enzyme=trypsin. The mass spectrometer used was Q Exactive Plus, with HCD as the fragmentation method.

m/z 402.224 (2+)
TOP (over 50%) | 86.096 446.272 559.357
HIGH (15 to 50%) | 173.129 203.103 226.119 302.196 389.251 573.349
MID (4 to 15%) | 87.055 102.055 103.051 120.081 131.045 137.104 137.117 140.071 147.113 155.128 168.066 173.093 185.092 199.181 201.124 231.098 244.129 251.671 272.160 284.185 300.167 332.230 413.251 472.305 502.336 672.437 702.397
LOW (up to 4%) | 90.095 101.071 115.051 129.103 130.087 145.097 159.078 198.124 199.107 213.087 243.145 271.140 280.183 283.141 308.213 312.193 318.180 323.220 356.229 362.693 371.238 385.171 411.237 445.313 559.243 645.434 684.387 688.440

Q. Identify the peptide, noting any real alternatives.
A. TETAVFK[Label:13C(6)15N(2)] (99%)

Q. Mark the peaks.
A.
- immonium E, 102.055
- immonium F, 120.081
- y1-H2O, 137.117
- y1, 155.128
- a2, 203.103
- b2-H2O, 213.087
- b2, 231.098
- y2-H2O, 284.185
- y2, 302.196
- b4-H2O, 385.171
- y4, 472.305
- y5, 573.349
- y6-H2O, 684.387
- y6, 702.397

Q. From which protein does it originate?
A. Serine/threonine-protein phosphatase 6 regulatory subunit 3 (PPP6R3, Q5H9R7), residues 810 to 816.

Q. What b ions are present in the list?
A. b2.

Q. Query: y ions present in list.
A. y1, y2, y4, y5 and y6.

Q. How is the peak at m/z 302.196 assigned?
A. m/z 302.196: y2, the last 2 residues (FK), charge 1+.